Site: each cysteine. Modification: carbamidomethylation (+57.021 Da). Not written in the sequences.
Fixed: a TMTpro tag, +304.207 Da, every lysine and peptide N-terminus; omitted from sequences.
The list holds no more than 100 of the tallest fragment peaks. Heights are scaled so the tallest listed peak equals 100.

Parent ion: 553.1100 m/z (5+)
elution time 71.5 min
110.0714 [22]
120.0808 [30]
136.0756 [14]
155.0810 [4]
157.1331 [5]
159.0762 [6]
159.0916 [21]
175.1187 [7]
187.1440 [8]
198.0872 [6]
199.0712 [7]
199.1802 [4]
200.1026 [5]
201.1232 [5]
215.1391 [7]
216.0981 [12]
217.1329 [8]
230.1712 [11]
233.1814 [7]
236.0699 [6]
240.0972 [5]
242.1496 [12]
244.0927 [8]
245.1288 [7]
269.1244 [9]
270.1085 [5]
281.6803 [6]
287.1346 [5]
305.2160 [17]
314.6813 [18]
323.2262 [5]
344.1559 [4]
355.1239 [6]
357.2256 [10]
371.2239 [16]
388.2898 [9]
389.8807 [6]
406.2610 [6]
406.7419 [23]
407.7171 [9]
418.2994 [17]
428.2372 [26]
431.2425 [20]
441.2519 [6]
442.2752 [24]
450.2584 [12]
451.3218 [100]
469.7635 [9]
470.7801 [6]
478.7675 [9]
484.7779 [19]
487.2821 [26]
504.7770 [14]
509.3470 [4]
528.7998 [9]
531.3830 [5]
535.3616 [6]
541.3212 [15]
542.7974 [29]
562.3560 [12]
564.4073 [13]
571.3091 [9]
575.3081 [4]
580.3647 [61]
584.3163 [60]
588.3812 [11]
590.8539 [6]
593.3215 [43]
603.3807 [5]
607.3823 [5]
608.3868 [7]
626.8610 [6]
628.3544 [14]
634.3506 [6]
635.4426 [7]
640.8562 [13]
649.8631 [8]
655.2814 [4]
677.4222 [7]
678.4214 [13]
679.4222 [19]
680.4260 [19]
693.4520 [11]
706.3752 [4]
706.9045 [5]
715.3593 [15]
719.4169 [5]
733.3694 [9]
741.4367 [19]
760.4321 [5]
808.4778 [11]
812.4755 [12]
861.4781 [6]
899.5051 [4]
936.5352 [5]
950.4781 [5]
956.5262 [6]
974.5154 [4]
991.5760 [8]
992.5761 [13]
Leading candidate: HWIASGQTLLQASQQDLEK
Confidence: 99%
Modifications: only the fixed ones | Intensity explained: 54% | Backbone bonds with an ion: 14 of 18 | Protein's organism: Homo sapiens | Order not fixed by the main ion series: L10-Q14
Fragment ions: y1+ = 451.3218, y2+ = 580.3647, y3+ = 693.4520, y4+ = 808.4778, y5+ = 936.5352, b1+ = 442.2752, b2+ = 628.3544, b2++ = 314.6813, b3+ = 741.4367, b3++ = 371.2239, b4+ = 812.4755, b4++ = 406.7419, b5+ = 899.5051, b5++ = 450.2584, b6+ = 956.5262, b6++ = 478.7675, b7++ = 542.7974, b8++ = 593.3215, b9++ = 649.8631, y2-H2O+ = 562.3560, y2-H2O++ = 281.6803, b5-H2O++ = 441.2519, b6-H2O++ = 469.7635, b8-H2O++ = 584.3163, b9-H2O++ = 640.8562, int AS = 159.0762, int TL-CO = 187.1440, int SQ-H2O = 198.0872, int QA = 200.1026, int TL = 215.1391, int SQ = 216.0981, int LQ = 242.1496, int QD = 244.0927, int GQT-H2O = 269.1244, int GQT = 287.1346, int SQQ = 344.1559, Imm-H = 110.0714, Imm-W = 159.0916, whole tag = 305.2160

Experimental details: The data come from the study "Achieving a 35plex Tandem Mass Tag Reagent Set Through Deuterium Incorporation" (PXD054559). Sampled organism(s): Homo sapiens. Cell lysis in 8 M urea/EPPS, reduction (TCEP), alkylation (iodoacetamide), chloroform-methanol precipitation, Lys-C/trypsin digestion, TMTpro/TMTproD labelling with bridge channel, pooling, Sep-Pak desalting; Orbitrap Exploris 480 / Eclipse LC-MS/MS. Sample conditions: material: cells. The peptides come from proteins digested with trypsin. Peptides were fragmented with HCD.